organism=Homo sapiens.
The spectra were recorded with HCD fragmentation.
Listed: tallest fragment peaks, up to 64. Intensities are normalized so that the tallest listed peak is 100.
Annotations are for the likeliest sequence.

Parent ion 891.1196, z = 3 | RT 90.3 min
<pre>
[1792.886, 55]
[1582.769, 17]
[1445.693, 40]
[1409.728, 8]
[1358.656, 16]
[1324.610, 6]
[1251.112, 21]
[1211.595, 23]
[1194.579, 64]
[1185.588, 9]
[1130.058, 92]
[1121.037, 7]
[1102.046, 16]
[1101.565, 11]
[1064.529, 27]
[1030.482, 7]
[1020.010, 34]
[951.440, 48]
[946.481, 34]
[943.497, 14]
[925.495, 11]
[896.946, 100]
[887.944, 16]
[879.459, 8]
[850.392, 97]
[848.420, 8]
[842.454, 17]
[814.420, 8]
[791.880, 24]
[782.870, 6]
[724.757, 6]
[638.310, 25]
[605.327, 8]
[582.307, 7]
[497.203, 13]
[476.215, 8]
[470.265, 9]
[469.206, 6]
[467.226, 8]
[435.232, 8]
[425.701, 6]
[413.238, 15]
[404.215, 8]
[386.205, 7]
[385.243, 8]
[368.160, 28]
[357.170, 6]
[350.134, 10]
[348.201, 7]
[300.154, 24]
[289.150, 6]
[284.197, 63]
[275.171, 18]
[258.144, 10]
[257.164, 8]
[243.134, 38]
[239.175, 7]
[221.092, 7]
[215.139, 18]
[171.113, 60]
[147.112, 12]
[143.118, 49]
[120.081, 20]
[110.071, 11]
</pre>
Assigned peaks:
147.112: y1
275.171: y2
404.215: y3
638.310: y5
850.392: y7
425.701: y7 2+
951.440: y8
1064.529: y9
1211.595: y10
1358.656: y11
1445.693: y12
791.880: y13 2+
848.420: y14 2+
1792.886: y15
896.946: y15 2+
946.481: y16 2+
1020.010: y17 2+
1130.058: y19 2+
1194.579: y20 2+
1251.112: y21 2+
171.113: b2
284.197: b3
413.238: b4
470.265: b5
879.459: b8
258.144: y2-NH3
386.205: y3-H2O
782.870: y13-H2O 2+
887.944: y15-H2O 2+
143.118: a2
385.243: a4
215.139: LT internal
221.092: GY internal
243.134: LE internal
300.154: LEG internal
348.201: PLH internal
350.134: EGY internal
368.160: GYF internal
435.232: PLHS internal
467.226: GYFV internal
497.203: EGYF internal
582.307: PLHSF internal
110.071: immonium H
120.081: immonium F
Suggested sequence: GLLEGYFVPLHSFFLTPDSFEQK, confident
Modified residues: none
Calculated mass: 2670.3370 Da
Mass error: -0.0 ppm
Explained intensity: 87%
Backbone bonds with an ion: 19 of 22
Source protein: Alpha-parvin (PARVA, Q9NVD7)
Position in protein: 301-323
Organism: Homo sapiens
Stretches of unproven order: G1-L2, P17-D18, S19-F20